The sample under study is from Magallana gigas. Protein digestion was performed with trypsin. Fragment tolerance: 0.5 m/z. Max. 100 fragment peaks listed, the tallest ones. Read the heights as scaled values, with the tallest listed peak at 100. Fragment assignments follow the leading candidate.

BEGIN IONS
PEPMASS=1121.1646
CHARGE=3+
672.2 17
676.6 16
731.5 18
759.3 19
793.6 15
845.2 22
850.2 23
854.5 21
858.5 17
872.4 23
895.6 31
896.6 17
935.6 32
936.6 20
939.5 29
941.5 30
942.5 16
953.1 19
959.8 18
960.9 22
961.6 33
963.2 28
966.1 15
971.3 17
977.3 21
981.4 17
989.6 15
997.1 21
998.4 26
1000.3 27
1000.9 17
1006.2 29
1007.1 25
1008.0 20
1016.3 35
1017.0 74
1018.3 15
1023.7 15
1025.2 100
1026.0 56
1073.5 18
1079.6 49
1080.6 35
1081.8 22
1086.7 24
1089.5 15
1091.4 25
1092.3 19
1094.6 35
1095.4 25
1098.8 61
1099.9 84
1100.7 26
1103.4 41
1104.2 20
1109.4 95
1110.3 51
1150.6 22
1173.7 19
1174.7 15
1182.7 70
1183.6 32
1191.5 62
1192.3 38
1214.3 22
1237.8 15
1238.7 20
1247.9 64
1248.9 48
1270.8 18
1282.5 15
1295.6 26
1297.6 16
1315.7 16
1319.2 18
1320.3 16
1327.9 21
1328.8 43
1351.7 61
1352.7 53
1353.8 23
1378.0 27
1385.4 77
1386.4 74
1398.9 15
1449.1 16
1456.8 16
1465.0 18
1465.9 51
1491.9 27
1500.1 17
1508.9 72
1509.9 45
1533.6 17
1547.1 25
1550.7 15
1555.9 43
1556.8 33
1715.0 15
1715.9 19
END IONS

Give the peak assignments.
731.5 = y7 | 935.6 = y9 | 1079.6 = y11 | 1351.7 = y15 | 845.2 = y18²⁺ | 895.6 = y19²⁺ | 960.9 = y20²⁺ | 1025.2 = y21²⁺ | 1098.8 = y22²⁺ | 1191.5 = y24²⁺ | 1247.9 = y25²⁺ | 1327.9 = y26²⁺ | 1385.4 = y27²⁺ | 1508.9 = y29²⁺ | 981.4 = b8 | 1109.4 = b9 | 1214.3 = b23²⁺ | 850.2 = b7-H2O | 963.2 = b8-H2O | 1006.2 = b17²⁺ or y29³⁺ | 1091.4 = b20²⁺ or b9-H2O | 1465.0 = y16 or y28²⁺ | 936.6 = y9 13C | 1080.6 = y11 13C | 1110.3 = b9 13C | 1352.7 = y15 13C

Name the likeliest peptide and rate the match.
* ESESC(cam)DC(cam)LQGFQMTHSLGGGTGSGM(ox)GTLLISK - 0.99